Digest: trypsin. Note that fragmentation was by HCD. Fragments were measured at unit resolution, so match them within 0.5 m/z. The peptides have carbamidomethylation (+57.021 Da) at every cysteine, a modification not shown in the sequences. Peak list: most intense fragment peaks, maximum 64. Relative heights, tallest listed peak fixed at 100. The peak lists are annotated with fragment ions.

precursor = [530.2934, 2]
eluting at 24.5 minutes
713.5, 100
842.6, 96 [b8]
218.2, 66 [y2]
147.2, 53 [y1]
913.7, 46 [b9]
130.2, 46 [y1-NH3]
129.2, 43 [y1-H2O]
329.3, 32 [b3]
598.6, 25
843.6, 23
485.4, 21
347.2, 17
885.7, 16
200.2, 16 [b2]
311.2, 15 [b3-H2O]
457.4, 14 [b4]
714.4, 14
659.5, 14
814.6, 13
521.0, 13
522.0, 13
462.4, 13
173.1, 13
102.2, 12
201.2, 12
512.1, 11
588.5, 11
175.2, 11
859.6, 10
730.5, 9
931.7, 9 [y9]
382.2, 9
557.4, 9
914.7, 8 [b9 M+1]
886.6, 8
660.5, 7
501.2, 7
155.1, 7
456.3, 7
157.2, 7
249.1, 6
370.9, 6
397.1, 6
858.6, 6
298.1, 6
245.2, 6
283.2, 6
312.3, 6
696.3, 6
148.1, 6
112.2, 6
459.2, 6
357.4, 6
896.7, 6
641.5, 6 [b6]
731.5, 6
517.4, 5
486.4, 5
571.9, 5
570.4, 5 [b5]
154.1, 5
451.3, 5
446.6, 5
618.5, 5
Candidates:
- QAEKLANSAK [90%]
- RSQILDEAK [5%]
Modifications: none
Theoretical neutral mass: 1058.5720 Da
Precursor neutral mass: 1058.572 Da
Residues the ladder does not order: N7-S8